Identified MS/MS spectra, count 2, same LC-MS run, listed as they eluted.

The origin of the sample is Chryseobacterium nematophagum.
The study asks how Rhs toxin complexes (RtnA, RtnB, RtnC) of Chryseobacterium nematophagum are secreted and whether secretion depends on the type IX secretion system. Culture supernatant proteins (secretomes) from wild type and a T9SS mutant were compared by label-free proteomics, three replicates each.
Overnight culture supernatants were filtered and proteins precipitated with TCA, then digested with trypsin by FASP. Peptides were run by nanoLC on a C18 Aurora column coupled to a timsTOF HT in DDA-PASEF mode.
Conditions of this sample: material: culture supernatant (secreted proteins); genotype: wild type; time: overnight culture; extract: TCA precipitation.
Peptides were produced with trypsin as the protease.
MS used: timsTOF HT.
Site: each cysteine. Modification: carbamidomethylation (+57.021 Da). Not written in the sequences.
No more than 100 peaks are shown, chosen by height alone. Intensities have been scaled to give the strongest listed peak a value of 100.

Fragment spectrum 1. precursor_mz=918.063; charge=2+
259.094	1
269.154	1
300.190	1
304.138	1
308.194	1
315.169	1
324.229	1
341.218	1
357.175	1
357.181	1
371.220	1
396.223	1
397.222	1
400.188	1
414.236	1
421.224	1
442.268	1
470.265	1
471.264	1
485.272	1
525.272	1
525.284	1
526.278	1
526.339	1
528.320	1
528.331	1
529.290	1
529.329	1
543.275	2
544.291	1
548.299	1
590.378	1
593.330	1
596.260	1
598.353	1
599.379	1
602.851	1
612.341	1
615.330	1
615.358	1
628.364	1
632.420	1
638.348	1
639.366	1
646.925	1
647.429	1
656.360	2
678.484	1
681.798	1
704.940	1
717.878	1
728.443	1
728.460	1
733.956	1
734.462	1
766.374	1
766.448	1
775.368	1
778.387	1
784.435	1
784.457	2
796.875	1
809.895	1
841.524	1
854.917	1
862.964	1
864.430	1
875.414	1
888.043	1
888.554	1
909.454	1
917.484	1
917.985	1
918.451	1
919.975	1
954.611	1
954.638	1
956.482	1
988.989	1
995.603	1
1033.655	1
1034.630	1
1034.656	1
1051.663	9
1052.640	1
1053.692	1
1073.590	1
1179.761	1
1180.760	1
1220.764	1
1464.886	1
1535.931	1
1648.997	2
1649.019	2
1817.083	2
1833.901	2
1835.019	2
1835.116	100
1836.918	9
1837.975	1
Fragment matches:
528.331,y4
615.358,y5 +S
728.443,y6 +I
841.524,y7 +I
954.611,y8 +I
1051.663,y9 +P
526.339,y9 2+
1179.761,y10 +K
590.378,y10 2+
646.925,y11 2+ +L
1464.886,y13 +GD
1535.931,y14 +A
1649.019,y15 +L
300.190,b3 +SVL
543.275,b6 +AGD
656.360,b7 +L
784.457,b8 +K
1220.764,b12
1033.655,y9-H2O
1034.630,y9-NH3
525.272,b6-H2O
638.348,b7-H2O
766.448,b8-H2O
628.364,a7
1835.116,precursor
647.429,y11 2+ isotope
1034.656,y9-H2O isotope
1180.760,y10 isotope
Ranking:
#1 SVLAGDLKPIIISPQKR [high, 90%]
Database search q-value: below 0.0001
Protein: Thiol-activated cytolysin (D1632_06060, A0A3M7L8V3)
Protein's organism: Chryseobacterium nematophagum
Order not shown by the fragments: S1-V2, G5-D6, P14-R17

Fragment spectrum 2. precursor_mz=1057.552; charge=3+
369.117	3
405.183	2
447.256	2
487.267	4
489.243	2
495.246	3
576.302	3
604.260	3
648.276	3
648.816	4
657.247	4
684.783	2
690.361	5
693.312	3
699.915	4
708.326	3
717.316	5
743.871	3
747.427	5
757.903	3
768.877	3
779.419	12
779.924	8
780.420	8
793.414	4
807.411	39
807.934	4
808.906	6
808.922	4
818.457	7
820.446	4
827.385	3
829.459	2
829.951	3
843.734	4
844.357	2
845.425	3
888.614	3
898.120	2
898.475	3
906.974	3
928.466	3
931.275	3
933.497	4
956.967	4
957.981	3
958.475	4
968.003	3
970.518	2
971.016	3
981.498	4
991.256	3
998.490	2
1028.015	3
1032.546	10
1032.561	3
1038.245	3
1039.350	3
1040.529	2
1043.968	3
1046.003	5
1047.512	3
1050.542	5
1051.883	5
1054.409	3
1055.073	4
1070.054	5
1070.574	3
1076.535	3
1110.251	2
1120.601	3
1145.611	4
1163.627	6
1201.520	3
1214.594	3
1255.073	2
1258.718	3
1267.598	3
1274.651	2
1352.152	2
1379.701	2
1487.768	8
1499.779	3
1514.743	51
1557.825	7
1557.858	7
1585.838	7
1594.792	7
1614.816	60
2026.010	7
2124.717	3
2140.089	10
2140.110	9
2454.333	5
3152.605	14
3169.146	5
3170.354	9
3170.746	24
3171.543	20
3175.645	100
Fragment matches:
747.427,y7
818.457,y8 +A
933.497,y9 +D
1032.546,y10 +V
1258.718,y12 +II
1557.825,y15 +PSD
779.419,y15 2+
971.016,y18 2+ +FHV
1163.627,y22 2+
2454.333,y23 +K
717.316,b7
845.425,b8 +K
1514.743,b14
807.411,b15 2+ +V
956.967,b18 2+ +PSD
2026.010,b19 +I
1070.054,b20 2+ +I
820.446,y16-NH3 2+
998.490,b10-NH3
1051.883,precursor-NH3 3+
779.924,y15 2+ isotope
780.420,y15 2+ 2nd isotope
Ranking:
#1 VAMVNSDKGITNFHVPSDIIVDASMAALVR [high, 90%]
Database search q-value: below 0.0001
Order not shown by the fragments: V1-D7, G9-N12, F13-H14, P16-D18, S24-R30